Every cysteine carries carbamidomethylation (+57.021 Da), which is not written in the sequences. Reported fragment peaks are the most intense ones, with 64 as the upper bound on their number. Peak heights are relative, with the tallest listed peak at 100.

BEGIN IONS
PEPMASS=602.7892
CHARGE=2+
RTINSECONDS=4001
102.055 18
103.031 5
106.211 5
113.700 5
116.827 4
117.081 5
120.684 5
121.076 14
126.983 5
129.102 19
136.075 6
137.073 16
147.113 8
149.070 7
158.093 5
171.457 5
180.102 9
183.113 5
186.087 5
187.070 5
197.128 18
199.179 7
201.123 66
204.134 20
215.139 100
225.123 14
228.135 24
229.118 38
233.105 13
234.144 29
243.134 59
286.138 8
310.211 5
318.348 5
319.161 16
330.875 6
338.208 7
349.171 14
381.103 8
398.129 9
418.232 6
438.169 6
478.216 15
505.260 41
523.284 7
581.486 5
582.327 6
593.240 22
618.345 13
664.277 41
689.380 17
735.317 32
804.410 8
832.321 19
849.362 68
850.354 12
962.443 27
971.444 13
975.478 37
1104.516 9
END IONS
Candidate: ELINAADEDSK, 99%
Mass error: +1.6 ppm; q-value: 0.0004; Source protein: ATP synthase subunit b, chloroplastic (atpF, Q6YXK2); Protein positions: 109-119; Measured neutral mass: 1203.564 Da
Assignments: y1 (147.11); y2 (234.14); y3 (349.17); y4 (478.22); y5 (593.24); y6 (664.28); y7 (735.32); y8 (849.36); y9 (962.44); b2 (243.13); b9 (971.44); y1-H2O (129.10); y8-NH3 (832.32); b2-H2O (225.12); b3-H2O (338.21); b5-H2O (523.28); a1 (102.06); a2 (215.14); NA-CO internal (158.09); NA internal (186.09); AD internal (187.07); IN internal (228.14)
Further peaks fit a co-eluting peptide: VEGNDAISVDGK (2+, m/z 602.30): y2 (204.13); b2 (229.12); b3 (286.14); y3 (319.16); y4 (418.23); y5 (505.26); y6 (618.35); y7 (689.38); y8 (804.41); y10 (975.48); y11 (1104.52)

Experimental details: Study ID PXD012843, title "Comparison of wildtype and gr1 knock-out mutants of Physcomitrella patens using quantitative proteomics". Sample organism: Physcomitrium patens. The study asks how loss of the plastid/mitochondrial glutathione reductase GR1 affects the moss proteome and redox balance. Wild-type background (redox sensor line) and gr1 knockout protonema were metabolically labelled with 15N and mixed, under low light or after 1 h of high light, with one label swap per light condition. Conditions of this sample: material: protonema; treatment: low light; mixed genotypes: wild type background (plastid roGFP2 sensor line) and gr1 knockout. Enzyme: trypsin. For these measurements the instrument was Q Exactive and fragmentation was done by HCD.